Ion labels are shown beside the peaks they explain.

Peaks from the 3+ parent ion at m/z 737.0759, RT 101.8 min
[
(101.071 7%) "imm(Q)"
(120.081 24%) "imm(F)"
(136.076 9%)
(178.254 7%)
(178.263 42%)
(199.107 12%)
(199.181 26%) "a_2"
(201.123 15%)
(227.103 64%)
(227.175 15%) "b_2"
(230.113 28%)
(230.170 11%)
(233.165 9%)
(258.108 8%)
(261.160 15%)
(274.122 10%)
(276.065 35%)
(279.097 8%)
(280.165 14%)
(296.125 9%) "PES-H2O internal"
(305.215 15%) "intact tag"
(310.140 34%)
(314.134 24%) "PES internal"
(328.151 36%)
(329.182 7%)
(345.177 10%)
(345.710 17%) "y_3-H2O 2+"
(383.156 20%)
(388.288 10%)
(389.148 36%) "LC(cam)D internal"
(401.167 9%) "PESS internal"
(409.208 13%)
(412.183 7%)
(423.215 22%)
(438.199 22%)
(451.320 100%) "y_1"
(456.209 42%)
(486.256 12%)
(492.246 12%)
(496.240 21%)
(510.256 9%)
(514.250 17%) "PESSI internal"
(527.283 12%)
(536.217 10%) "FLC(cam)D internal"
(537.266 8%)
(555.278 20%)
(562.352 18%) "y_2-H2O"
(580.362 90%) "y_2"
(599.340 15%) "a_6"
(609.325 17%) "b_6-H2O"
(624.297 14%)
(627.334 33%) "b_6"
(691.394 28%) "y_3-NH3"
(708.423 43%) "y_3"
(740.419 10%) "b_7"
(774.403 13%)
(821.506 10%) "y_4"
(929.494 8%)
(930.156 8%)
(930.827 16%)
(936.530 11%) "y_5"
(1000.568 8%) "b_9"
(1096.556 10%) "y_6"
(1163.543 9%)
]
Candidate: ILPESSILFLC(cam)DLQEK(tmtpro) - 0.99
PTMs: carbamidomethylation on C11 and a TMTpro tag on K16
Chemical formula: C94[13C]7H166N20[15N]2O30S
Calculated mass: 2208.2036 Da
Precursor mass error: +1.0 ppm
Share of listed intensity explained: 47%
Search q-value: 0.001
Protein: Isochorismatase domain-containing protein 2A (Isoc2a, P85094)
Protein positions: 11-26
Order taken from the database: P3-S6, L8-F9

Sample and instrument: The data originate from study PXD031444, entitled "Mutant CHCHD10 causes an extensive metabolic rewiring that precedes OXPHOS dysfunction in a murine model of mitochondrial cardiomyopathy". Sample origin: Mus musculus. Sample details: material: heart. Digestion was done with trypsin. Instrument = Orbitrap Fusion Lumos; fragmentation = HCD.